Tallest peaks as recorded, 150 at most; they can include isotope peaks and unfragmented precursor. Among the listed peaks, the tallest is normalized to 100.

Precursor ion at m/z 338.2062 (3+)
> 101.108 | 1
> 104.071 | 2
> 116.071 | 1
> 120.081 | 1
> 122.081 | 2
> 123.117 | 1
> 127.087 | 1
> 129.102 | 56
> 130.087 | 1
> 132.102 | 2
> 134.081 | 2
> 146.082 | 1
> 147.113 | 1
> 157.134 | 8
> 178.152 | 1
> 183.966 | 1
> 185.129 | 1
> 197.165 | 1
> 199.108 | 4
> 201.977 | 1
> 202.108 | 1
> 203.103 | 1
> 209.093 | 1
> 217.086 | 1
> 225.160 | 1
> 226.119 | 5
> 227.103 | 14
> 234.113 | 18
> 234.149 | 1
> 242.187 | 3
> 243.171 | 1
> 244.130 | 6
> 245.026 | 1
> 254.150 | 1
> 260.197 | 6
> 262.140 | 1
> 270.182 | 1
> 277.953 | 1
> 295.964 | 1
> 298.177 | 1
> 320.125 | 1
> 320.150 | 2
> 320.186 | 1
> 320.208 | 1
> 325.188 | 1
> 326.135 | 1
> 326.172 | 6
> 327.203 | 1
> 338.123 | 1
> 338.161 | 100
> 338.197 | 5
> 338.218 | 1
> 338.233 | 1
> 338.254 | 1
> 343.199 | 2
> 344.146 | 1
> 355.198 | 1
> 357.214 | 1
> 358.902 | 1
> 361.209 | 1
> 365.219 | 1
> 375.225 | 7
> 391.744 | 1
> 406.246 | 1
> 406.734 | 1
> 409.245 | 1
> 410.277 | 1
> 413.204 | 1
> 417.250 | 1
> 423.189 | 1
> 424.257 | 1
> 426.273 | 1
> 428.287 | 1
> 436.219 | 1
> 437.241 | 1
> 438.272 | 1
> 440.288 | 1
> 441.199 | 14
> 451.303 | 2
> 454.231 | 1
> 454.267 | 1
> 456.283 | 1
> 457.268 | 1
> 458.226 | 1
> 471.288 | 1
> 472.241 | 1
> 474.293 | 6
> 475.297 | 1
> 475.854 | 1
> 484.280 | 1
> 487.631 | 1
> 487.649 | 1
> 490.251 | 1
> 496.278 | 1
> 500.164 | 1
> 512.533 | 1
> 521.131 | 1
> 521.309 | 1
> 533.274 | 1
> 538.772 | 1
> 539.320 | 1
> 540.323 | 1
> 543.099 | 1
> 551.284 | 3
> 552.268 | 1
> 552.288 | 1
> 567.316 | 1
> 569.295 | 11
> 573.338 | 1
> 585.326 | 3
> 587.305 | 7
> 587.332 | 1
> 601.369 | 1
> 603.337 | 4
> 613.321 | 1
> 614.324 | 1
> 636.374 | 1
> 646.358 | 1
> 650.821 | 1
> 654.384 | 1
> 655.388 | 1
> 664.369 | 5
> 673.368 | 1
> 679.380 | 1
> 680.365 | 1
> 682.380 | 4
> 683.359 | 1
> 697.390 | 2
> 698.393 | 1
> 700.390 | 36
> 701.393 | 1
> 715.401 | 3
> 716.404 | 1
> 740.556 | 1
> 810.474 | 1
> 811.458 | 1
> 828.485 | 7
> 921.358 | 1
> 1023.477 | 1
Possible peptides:
  ALKPEVDKL [0.98]
Intensity explained: 33%
Bonds covered: 8 of 8
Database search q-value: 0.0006
Protein's organism: Homo sapiens
Precursor neutral mass: 1011.597 Da
Stretches of unproven order: none
What each peak is: 101.11: K immonium, 132.10: y1, 157.13: a2, 185.13: b2, 242.19: y2-H2O, 243.17: y2-NH3, 260.20: y2, 326.14: int EVD-H2O, 326.17: int PEV, 343.20: int VDK, 344.15: int EVD, 355.20: int KPE, 357.21: y3-H2O, 375.23: y3, 410.28: b4, 441.20: int PEVD, 454.27: int KPEV, 456.28: y4-H2O, 457.27: y4-NH3, 471.29: y8++, 472.24: int EVDK, 474.29: y4, 475.30: y4 M+1, 521.31: b5-H2O, 539.32: b5, 540.32: b5 M+1, 569.30: int PEVDK, 585.33: y5-H2O, 603.34: y5, 682.38: y6-H2O, 683.36: y6-NH3, 700.39: y6, 701.39: y6 M+1, 810.47: y7-H2O, 811.46: y7-NH3, 828.49: y7

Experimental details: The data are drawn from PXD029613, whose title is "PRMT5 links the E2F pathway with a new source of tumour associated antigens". Taxonomy: Homo sapiens. Sample conditions: strain: HCT116; material: colon cancer cells. The spectra come from peptides that were not subjected to protease digestion. Data acquired on Orbitrap Fusion Lumos.